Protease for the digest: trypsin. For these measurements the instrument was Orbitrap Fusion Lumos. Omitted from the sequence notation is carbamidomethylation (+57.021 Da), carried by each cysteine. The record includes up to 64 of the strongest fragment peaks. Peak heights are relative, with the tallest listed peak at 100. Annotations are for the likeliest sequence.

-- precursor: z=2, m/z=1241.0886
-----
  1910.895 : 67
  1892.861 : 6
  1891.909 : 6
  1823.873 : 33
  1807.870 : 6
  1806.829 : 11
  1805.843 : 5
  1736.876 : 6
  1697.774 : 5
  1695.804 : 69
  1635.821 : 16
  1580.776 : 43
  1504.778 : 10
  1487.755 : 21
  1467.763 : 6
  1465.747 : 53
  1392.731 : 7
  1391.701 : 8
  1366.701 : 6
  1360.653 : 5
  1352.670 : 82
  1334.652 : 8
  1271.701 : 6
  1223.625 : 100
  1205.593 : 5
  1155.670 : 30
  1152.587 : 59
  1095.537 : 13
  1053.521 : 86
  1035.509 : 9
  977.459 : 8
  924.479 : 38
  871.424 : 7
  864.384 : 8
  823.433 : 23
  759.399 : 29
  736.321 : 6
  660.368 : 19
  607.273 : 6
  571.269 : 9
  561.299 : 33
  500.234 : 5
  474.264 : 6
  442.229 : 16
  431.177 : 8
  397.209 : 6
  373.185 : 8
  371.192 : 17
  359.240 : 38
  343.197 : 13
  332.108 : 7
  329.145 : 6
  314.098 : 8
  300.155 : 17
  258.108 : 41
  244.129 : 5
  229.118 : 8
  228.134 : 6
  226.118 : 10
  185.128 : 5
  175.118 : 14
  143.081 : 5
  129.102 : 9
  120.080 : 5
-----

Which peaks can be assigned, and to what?
175.118: y1, 359.240: y3, 474.264: y4, 561.299: y5, 660.368: y6, 823.433: y7, 924.479: y8, 1053.521: y9, 1152.587: y10, 1223.625: y11, 1352.670: y12, 1465.747: y13, 1580.776: y14, 1695.804: y15, 1823.873: y16, 1910.895: y17, 143.081: b2, 258.108: b3, 371.192: b4, 442.229: b5, 571.269: b6, 1035.509: y9-H2O, 1334.652: y12-H2O, 1805.843: y16-H2O, 1806.829: y16-NH3, 343.197: a4, 185.128: int LA, 229.118: int DL, 300.155: int ADL

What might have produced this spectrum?
AADLAESQDDLEAVETYVSDALR, 0.99

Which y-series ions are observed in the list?
y1, y3, y4, y5, y6, y7, y8, y9, y10, y11, y12, y13, y14, y15, y16 and y17.